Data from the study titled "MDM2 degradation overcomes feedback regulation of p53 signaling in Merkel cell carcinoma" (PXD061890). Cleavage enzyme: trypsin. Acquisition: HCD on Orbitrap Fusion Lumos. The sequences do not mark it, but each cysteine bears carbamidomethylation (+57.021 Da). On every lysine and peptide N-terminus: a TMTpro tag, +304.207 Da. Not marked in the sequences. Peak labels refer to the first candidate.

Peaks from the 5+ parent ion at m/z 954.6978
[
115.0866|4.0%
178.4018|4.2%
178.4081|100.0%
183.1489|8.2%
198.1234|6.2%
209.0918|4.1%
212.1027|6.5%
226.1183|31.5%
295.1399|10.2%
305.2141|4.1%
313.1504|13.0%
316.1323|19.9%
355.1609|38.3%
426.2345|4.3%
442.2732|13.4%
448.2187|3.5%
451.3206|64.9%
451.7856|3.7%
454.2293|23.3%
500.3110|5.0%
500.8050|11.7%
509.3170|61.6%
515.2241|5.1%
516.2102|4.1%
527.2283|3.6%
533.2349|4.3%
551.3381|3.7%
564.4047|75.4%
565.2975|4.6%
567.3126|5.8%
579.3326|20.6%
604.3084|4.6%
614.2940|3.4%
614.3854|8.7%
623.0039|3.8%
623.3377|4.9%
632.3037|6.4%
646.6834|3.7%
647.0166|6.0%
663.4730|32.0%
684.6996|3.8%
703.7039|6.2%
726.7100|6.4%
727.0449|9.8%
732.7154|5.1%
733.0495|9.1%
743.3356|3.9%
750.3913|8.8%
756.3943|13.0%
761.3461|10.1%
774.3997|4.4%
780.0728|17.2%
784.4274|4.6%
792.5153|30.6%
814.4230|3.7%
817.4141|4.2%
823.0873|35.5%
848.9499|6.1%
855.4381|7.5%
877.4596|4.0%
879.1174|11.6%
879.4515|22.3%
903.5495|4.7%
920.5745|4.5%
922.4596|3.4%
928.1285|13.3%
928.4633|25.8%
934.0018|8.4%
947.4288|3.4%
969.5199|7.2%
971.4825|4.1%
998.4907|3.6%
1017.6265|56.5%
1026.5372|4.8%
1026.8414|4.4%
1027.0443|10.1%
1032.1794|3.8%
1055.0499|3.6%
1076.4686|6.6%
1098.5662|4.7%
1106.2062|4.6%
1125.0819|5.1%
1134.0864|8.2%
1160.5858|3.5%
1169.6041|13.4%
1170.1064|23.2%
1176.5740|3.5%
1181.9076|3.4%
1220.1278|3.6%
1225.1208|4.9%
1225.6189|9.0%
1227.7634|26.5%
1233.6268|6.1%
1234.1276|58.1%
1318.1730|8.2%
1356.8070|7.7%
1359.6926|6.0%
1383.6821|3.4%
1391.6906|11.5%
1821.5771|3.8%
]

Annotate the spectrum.
451.3206,y1
564.4047,y2
663.4730,y3
792.5153,y4
920.5745,y5
1017.6265,y6
509.3170,y6^2+
1227.7634,y8
614.3854,y8^2+
1356.8070,y9
1359.6926,y23^2+
442.2732,b1
579.3326,b2
877.4596,b5
784.4274,b8^2+
848.9499,b9^2+
934.0018,b11^2+
623.0039,b11^3+
969.5199,b12^2+
646.6834,b12^3+
1026.5372,b13^2+
684.6996,b13^3+
1055.0499,b14^2+
703.7039,b14^3+
1098.5662,b15^2+
732.7154,b15^3+
1134.0864,b16^2+
756.3943,b16^3+
1169.6041,b17^2+
780.0728,b17^3+
1234.1276,b18^2+
823.0873,b18^3+
855.4381,b19^3+
1318.1730,b20^2+
879.1174,b20^3+
1391.6906,b21^2+
928.1285,b21^3+
998.4907,b23^3+
1032.1794,b24^3+
903.5495,y5-NH3
451.7856,y5-H2O^2+
500.3110,y6-H2O^2+
500.8050,y6-NH3^2+
1125.0819,b16-H2O^2+
1225.1208,b18-H2O^2+
1225.6189,b18-NH3^2+
551.3381,a2
198.1234,internal PQ-CO
212.1027,internal PN
226.1183,internal PQ
295.1399,internal PNT-H2O
313.1504,internal PNT
316.1323,internal PAM[Oxidation]
355.1609,internal PQE
454.2293,internal PQEV
527.2283,internal PAM[Oxidation]PN
533.2349,internal PNTYG
565.2975,internal PLPQE
567.3126,internal PQEVL
632.3037,internal PNTYGV
305.2141,cleaved tag
623.3377,b11^3+ 13C
647.0166,b12^3+ 13C
733.0495,b15^3+ 13C
879.4515,b20^3+ 13C
928.4633,b21^3+ 13C
1027.0443,b13^2+ 13C
1170.1064,b17^2+ 13C

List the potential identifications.
HHPSNKEEEGLANGSAAEPAM[Oxidation]PNTYGVEPLPQEVLK (prob. 0.99)

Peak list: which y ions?
y1, y2, y3, y4, y5, y6, y8, y9 and y23.